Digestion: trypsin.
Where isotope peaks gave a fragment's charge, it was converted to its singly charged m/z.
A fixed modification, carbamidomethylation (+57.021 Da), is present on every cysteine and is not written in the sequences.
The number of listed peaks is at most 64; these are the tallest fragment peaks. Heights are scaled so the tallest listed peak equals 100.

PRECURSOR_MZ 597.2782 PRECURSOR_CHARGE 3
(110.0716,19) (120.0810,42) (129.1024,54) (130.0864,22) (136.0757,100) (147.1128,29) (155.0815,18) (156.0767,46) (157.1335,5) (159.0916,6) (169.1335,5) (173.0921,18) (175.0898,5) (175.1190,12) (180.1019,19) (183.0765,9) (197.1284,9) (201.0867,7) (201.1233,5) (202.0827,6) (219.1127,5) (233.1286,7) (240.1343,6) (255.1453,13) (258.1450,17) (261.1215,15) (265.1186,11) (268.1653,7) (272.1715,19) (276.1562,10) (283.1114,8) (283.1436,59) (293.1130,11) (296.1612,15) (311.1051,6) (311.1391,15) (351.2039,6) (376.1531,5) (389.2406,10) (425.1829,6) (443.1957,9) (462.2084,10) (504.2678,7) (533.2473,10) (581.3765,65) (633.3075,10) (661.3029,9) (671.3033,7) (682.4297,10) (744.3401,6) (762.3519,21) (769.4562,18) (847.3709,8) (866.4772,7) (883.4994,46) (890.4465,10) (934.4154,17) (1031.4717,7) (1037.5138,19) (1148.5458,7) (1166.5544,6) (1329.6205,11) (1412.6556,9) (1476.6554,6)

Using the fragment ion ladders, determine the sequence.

The neutral mass is 1788.813 Da for the 3+ precursor at m/z 597.2782.

Starting from water plus a proton (19.018), the y series reads from the C-terminus:
y1 147.1128: +128.0950 = K
y2 276.1562: +129.0434 = E
y3 389.2406: +113.0844 = L/I
y4 504.2678: +115.0272 = D
y5 633.3075: +129.0397 = E
y6 762.3519: +129.0444 = E
y7 890.4465: +128.0946 = K
y8 1037.5138: +147.0673 = F
y9 1166.5544: +129.0406 = E
y10 1329.6205: +163.0661 = Y
y11 1476.6554: +147.0349 = M(+15.99)
The gap from the last y ion to the whole peptide (MH+) is 313.16, which corresponds to a stretch that the mass alone does not identify

Partial sequence: {313.16}M(+15.99)YEFKEEDLEK. Leu and Ile weigh the same, so both are written L.

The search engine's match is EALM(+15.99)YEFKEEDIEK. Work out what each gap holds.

313.16 Da is EAL, whose residues add up to 313.164.
The whole peptide comes to 1788.813 Da, against 1788.813 measured.

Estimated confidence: 99%
Fragment assignments:
m/z 136.0757: imm. Y
m/z 129.1024: y1-H2O
m/z 120.0810: imm. F
m/z 147.1128: y1
m/z 130.0864: y1-NH3
m/z 762.3519: y6
m/z 1037.5138: y8
m/z 173.0921: a2
m/z 258.1450: y2-H2O
m/z 296.1612: b3-H2O
m/z 1329.6205: y10
m/z 276.1562: y2
m/z 890.4465: y7
m/z 389.2406: y3
m/z 633.3075: y5
m/z 1412.6556: y11-CH4SO
m/z 183.0765: b2-H2O
m/z 443.1957: b4-H2O
m/z 1148.5458: y9-H2O
m/z 201.0867: b2
m/z 504.2678: y4
m/z 1476.6554: y11
m/z 744.3401: y6-H2O
m/z 1166.5544: y9